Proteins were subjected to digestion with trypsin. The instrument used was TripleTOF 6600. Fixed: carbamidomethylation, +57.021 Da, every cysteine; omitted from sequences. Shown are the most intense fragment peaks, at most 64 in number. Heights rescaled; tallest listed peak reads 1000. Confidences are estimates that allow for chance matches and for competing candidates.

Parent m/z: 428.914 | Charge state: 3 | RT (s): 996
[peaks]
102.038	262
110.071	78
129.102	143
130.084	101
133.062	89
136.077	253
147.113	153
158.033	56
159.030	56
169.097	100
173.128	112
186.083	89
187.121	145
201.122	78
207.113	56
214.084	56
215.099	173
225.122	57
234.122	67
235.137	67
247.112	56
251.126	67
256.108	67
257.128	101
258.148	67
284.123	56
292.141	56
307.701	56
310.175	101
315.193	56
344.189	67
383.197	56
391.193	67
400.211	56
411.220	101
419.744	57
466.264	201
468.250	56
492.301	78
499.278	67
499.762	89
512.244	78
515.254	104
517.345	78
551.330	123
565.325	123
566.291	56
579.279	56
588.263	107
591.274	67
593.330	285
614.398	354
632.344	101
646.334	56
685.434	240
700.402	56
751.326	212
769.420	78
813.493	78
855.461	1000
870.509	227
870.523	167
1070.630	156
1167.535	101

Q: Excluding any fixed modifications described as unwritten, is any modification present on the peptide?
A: No reportable modification.

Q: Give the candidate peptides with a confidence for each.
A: VDSLGQAPTLKR
ID confidence: 99%
Other contenders: nothing close

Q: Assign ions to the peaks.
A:
  614.398 y5
  593.330 y11(2+)
  685.434 y6
  870.509 y8
  215.099 b2
  1070.630 y10
  492.301 y9(2+)
  517.345 y4
  813.493 y7
  284.123 b3-18
  307.701 y5(2+)

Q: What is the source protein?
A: Polyhydroxyalkanoic acid synthase, PhaR subunit (BTT61001_01283, A0A1C4BGR8), residues 98 to 109; the same sequence is also encoded elsewhere (other genes: 2).

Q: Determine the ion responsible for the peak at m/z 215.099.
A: Assignment for m/z 215.099: b2, i.e. the first 2 residues (VD), charge 1+.

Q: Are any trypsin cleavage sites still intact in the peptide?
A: 1 missed, following K11.